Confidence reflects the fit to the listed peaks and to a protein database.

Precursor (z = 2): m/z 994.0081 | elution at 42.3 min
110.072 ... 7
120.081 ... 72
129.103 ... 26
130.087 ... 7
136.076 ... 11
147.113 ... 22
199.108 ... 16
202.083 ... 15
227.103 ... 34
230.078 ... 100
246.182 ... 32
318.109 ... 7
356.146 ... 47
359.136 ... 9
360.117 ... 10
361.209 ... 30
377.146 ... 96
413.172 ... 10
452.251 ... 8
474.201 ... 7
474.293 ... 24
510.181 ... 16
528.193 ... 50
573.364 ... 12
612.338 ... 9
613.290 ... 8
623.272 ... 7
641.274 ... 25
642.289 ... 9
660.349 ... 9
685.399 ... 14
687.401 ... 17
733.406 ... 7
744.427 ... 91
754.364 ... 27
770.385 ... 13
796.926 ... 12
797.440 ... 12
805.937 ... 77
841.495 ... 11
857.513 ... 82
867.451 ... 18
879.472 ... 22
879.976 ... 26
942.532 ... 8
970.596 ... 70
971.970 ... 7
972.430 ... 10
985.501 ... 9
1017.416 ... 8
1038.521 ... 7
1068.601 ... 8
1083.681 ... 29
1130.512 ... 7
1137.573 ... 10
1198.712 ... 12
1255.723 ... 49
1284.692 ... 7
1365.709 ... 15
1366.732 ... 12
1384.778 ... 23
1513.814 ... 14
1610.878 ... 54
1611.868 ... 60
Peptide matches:
1. NDFPEEGDIIIGNVIDVK, near certain, 99%
Chemical formula: C88H139N21O31 | Theoretical neutral mass: 1985.9946 Da | Explained intensity: 80% | Backbone bonds with an ion: 16 of 17 | Source protein: Translation initiation factor 2 subunit alpha (aIF2 alpha, Q6LWK2) | Precursor neutral mass: 1986.002 Da | Order not fixed by the main ion series: N1-D2
Marked peaks:
110.072 ... 7 <unassigned>
120.081 ... 72 <immonium F>
129.103 ... 26 <y_1-H2O>
130.087 ... 7 <y_1-NH3>
136.076 ... 11 <unassigned>
147.113 ... 22 <y_1>
199.108 ... 16 <internal-PE-CO>
202.083 ... 15 <a_2>
227.103 ... 34 <internal-PE>
230.078 ... 100 <b_2>
246.182 ... 32 <y_2>
318.109 ... 7 <unassigned>
356.146 ... 47 <internal-PEE>
359.136 ... 9 <b_3-H2O>
360.117 ... 10 <b_3-NH3>
361.209 ... 30 <y_3>
377.146 ... 96 <b_3>
413.172 ... 10 <unassigned>
452.251 ... 8 <unassigned>
474.201 ... 7 <b_4>
474.293 ... 24 <y_4>
510.181 ... 16 <unassigned>
528.193 ... 50 <internal-PEEGD>
573.364 ... 12 <y_5>
612.338 ... 9 <unassigned>
613.290 ... 8 <unassigned>
623.272 ... 7 <unassigned>
641.274 ... 25 <unassigned>
642.289 ... 9 <unassigned>
660.349 ... 9 <unassigned>
685.399 ... 14 <unassigned>
687.401 ... 17 <y_6>
733.406 ... 7 <unassigned>
744.427 ... 91 <y_7>
754.364 ... 27 <unassigned>
770.385 ... 13 <unassigned>
796.926 ... 12 <y_15-H2O^2>
797.440 ... 12 <unassigned>
805.937 ... 77 <y_15^2>
841.495 ... 11 <unassigned>
857.513 ... 82 <y_8>
867.451 ... 18 <unassigned>
879.472 ... 22 <y_16^2>
879.976 ... 26 <y_16^2+i>
942.532 ... 8 <unassigned>
970.596 ... 70 <y_9>
971.970 ... 7 <unassigned>
972.430 ... 10 <unassigned>
985.501 ... 9 <parent-NH3^2>
1017.416 ... 8 <b_9>
1038.521 ... 7 <unassigned>
1068.601 ... 8 <unassigned>
1083.681 ... 29 <y_10>
1130.512 ... 7 <b_10>
1137.573 ... 10 <unassigned>
1198.712 ... 12 <y_11>
1255.723 ... 49 <y_12>
1284.692 ... 7 <unassigned>
1365.709 ... 15 <unassigned>
1366.732 ... 12 <unassigned>
1384.778 ... 23 <y_13>
1513.814 ... 14 <y_14>
1610.878 ... 54 <y_15>
1611.868 ... 60 <y_15+i>

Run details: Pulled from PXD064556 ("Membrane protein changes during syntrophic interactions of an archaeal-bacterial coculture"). Species listed for the study: Nitratidesulfovibrio vulgaris str. Hildenborough and Methanococcus maripaludis S2. Conditions of this sample: treatment: monoculture; material: whole cells; medium: CCMA medium, anaerobic, 37 °C; time: stationary phase. Digestion enzyme: trypsin. Recorded with HCD fragmentation (instrument: Orbitrap Exploris 480).